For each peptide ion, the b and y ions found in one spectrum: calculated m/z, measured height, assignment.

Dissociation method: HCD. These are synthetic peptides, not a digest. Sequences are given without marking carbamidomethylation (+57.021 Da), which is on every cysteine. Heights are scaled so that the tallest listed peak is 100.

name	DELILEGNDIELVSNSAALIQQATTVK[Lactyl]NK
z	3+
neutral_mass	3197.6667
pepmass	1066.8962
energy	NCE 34
# | m/z | Intensity | label
---: | ---: | ---: | ---:
1 | 131.0815 | 1 | y2(2+)
2 | 147.1128 | 4 | y1
3 | 245.0768 | 84 | b2
4 | 261.1557 | 24 | y2
5 | 358.1609 | 100 | b3
6 | 461.2718 | 58 | y3
7 | 471.2449 | 42 | b4
8 | 560.3402 | 18 | y4
9 | 584.3290 | 10 | b5
10 | 661.3879 | 18 | y5
11 | 713.3716 | 8 | b6
12 | 762.4356 | 24 | y6
13 | 770.3931 | 2 | b7
14 | 833.4727 | 25 | y7
15 | 884.4360 | 5 | b8
16 | 961.5313 | 16 | y8
17 | 999.4630 | 5 | b9
18 | 1089.5898 | 24 | y9
19 | 1112.5470 | 4 | b10
20 | 1202.6740 | 19 | y10
21 | 1241.5896 | 6 | b11
22 | 1315.7579 | 10 | y11
23 | 1354.6737 | 3 | b12
24 | 1386.7952 | 9 | y12
25 | 1453.7421 | 2 | b13
26 | 1457.8323 | 3 | y13
27 | 1526.7878 | 1 | b28(2+)
28 | 1544.8643 | 3 | y14
29 | 1658.9072 | 2 | y15
30 | 1745.9392 | 5 | y16
31 | 1845.0076 | 1 | y17

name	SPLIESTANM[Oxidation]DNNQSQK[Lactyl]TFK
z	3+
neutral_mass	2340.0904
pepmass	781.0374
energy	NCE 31
# | m/z | Intensity | label
---: | ---: | ---: | ---:
1 | 147.1128 | 100 | y1
2 | 185.0921 | 41 | b2
3 | 294.1812 | 51 | y2
4 | 298.1761 | 87 | b3
5 | 362.2054 | 7 | y5(2+)
6 | 395.2289 | 62 | y3
7 | 411.2602 | 26 | b4
8 | 540.3028 | 45 | b5
9 | 595.3450 | 39 | y4
10 | 723.4036 | 24 | y5
11 | 799.4196 | 7 | b8
12 | 807.3649 | 4 | y13(2+)
13 | 810.4356 | 83 | y6
14 | 913.4625 | 16 | b9
15 | 965.9260 | 6 | y16(2+)
16 | 1022.4680 | 7 | y17(2+)
17 | 1052.5371 | 7 | y8
18 | 1166.5801 | 3 | y9
19 | 1281.6069 | 22 | y10
20 | 1289.5677 | 3 | b12
21 | 1403.6107 | 1 | b13

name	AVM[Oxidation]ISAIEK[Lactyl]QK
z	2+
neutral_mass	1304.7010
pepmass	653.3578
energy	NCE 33
# | m/z | Intensity | label
---: | ---: | ---: | ---:
1 | 147.1128 | 69 | y1
2 | 171.1128 | 37 | b2
3 | 275.1714 | 7 | y2
4 | 318.1482 | 67 | b3
5 | 359.2107 | 4 | y5(2+)
6 | 475.2875 | 28 | y3
7 | 518.2643 | 8 | b5
8 | 604.3301 | 29 | y4
9 | 717.4141 | 21 | y5
10 | 788.4512 | 36 | y6
11 | 875.4833 | 100 | y7
12 | 988.5673 | 62 | y8
13 | 1135.6028 | 13 | y9
14 | 1159.6028 | 7 | b10

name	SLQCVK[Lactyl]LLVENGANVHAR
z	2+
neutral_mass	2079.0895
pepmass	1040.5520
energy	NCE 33
# | m/z | Intensity | label
---: | ---: | ---: | ---:
1 | 175.1190 | 81 | y1
2 | 201.1234 | 51 | b2
3 | 329.1819 | 16 | b3
4 | 724.3849 | 25 | y7
5 | 838.4278 | 38 | y8
6 | 967.4704 | 69 | y9
7 | 1066.5388 | 100 | y10
8 | 1179.6229 | 93 | y11
9 | 1292.7069 | 87 | y12
10 | 1492.8230 | 64 | y13
11 | 1591.8915 | 18 | y14

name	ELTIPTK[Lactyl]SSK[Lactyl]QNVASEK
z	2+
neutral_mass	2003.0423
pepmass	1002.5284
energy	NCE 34
# | m/z | Intensity | label
---: | ---: | ---: | ---:
1 | 147.1128 | 30 | y1
2 | 243.1339 | 67 | b2
3 | 344.1816 | 74 | b3
4 | 363.1874 | 19 | y3
5 | 774.3992 | 49 | y13(2+)
6 | 775.3945 | 36 | y7
7 | 881.4651 | 94 | y15(2+)
8 | 942.5142 | 20 | b8
9 | 1062.5426 | 27 | y9
10 | 1149.5746 | 48 | y10
11 | 1349.6907 | 20 | y11
12 | 1547.7911 | 100 | y13

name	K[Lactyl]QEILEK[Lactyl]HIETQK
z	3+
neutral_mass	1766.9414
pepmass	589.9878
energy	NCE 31
# | m/z | Intensity | label
---: | ---: | ---: | ---:
1 | 147.1128 | 73 | y1
2 | 275.1714 | 7 | y2
3 | 286.1579 | 5 | b4(2+)
4 | 329.1819 | 100 | b2
5 | 376.2191 | 29 | y3
6 | 378.2060 | 35 | y6(2+)
7 | 458.2245 | 49 | b3
8 | 478.2640 | 24 | y7(2+)
9 | 505.2617 | 39 | y4
10 | 542.7853 | 16 | y8(2+)
11 | 575.8088 | 5 | b8(2+)
12 | 599.3273 | 66 | y9(2+)
13 | 618.3457 | 37 | y5
14 | 632.3508 | 7 | b9(2+)
15 | 655.8694 | 30 | y10(2+)
16 | 684.3926 | 1 | b5
17 | 696.8721 | 13 | b10(2+)
18 | 720.3907 | 89 | y11(2+)
19 | 747.3959 | 13 | b11(2+)
20 | 755.4046 | 44 | y6
21 | 784.4199 | 25 | y12(2+)
22 | 811.4252 | 6 | b12(2+)
23 | 813.4352 | 12 | b6
24 | 955.5207 | 26 | y7
25 | 1013.5513 | 6 | b7
26 | 1084.5634 | 22 | y8
27 | 1197.6473 | 8 | y9

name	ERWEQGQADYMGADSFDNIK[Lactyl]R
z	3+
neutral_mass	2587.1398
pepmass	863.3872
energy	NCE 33
# | m/z | Intensity | label
---: | ---: | ---: | ---:
1 | 175.1190 | 16 | y1
2 | 286.1510 | 4 | b2
3 | 375.2350 | 6 | y2
4 | 601.2729 | 5 | b4
5 | 602.3621 | 12 | y4
6 | 717.3890 | 9 | y5
7 | 729.3315 | 6 | b5
8 | 786.3529 | 3 | b6
9 | 864.4574 | 100 | y6
10 | 914.4115 | 4 | b7
11 | 951.4894 | 17 | y7
12 | 1066.5164 | 11 | y8
13 | 1100.4756 | 22 | b9
14 | 1137.5535 | 3 | y9
15 | 1194.5750 | 26 | y10
16 | 1263.5389 | 9 | b10
17 | 1325.6155 | 7 | y11

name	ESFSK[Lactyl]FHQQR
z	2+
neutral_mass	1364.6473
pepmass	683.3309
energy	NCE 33
# | m/z | Intensity | label
---: | ---: | ---: | ---:
1 | 175.1190 | 24 | y1
2 | 217.0819 | 14 | b2
3 | 303.1775 | 26 | y2
4 | 358.1854 | 5 | y5(2+)
5 | 364.1503 | 5 | b3
6 | 431.2361 | 50 | y3
7 | 451.1823 | 4 | b4
8 | 458.2434 | 14 | y6(2+)
9 | 468.2165 | 2 | b7(2+)
10 | 501.7594 | 32 | y7(2+)
11 | 568.2950 | 85 | y4
12 | 575.2936 | 26 | y8(2+)
13 | 618.8096 | 19 | y9(2+)
14 | 651.2985 | 3 | b5
15 | 715.3634 | 100 | y5
16 | 915.4796 | 37 | y6
17 | 935.4258 | 6 | b7
18 | 1002.5115 | 64 | y7
19 | 1063.4844 | 4 | b8
20 | 1149.5800 | 20 | y8
21 | 1191.5430 | 3 | b9
22 | 1236.6119 | 2 | y9

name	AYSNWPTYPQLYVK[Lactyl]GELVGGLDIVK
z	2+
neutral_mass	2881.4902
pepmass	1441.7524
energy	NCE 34
# | m/z | Intensity | label
---: | ---: | ---: | ---:
1 | 147.1128 | 31 | y1
2 | 235.1077 | 52 | b2
3 | 246.1812 | 20 | y2
4 | 622.2620 | 57 | b5
5 | 701.4192 | 100 | y7
6 | 800.4876 | 49 | y8
7 | 913.5717 | 54 | y9
8 | 1099.6357 | 96 | y11
9 | 1299.7518 | 63 | y12
10 | 1398.8203 | 56 | y13
11 | 1561.8835 | 36 | y14
12 | 1674.9677 | 28 | y15
13 | 1900.0790 | 42 | y17

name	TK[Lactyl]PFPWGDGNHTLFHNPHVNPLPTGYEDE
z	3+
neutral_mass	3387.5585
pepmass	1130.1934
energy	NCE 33
# | m/z | Intensity | label
---: | ---: | ---: | ---:
1 | 148.0604 | 7 | y1
2 | 263.0874 | 8 | y2
3 | 302.1711 | 89 | b2
4 | 399.2238 | 14 | b3
5 | 546.2922 | 5 | b4
6 | 612.2148 | 4 | y5
7 | 810.3152 | 100 | y7
8 | 923.3993 | 9 | y8
9 | 961.4526 | 7 | b16(2+)
10 | 1020.4520 | 22 | y9
11 | 1078.5084 | 4 | b18(2+)
12 | 1134.4950 | 8 | y10
13 | 1370.6223 | 6 | y12
14 | 1422.1440 | 17 | y25(2+)
15 | 1467.6750 | 13 | y13
16 | 1544.2046 | 9 | y27(2+)
17 | 1581.7180 | 5 | y14
18 | 1718.7769 | 4 | y15

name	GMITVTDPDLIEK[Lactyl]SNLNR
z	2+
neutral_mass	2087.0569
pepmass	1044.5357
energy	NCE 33
# | m/z | Intensity | label
---: | ---: | ---: | ---:
1 | 175.1190 | 8 | y1
2 | 189.0692 | 12 | b2
3 | 289.1619 | 4 | y2
4 | 302.1533 | 8 | b3
5 | 402.2459 | 3 | y3
6 | 403.2010 | 16 | b4
7 | 502.2694 | 2 | b5
8 | 516.2889 | 4 | y4
9 | 603.3171 | 12 | b6
10 | 603.3209 | 12 | y5
11 | 685.8674 | 3 | y11(2+)
12 | 718.3440 | 1 | b7
13 | 803.4370 | 14 | y6
14 | 932.4796 | 21 | y7
15 | 1045.5636 | 12 | y8
16 | 1158.6477 | 19 | y9
17 | 1273.6747 | 5 | y10
18 | 1370.7274 | 100 | y11
19 | 1485.7505 | 18 | b13
20 | 1485.7544 | 18 | y12
21 | 1586.8020 | 34 | y13
22 | 1685.8705 | 7 | y14
23 | 1786.9181 | 4 | y15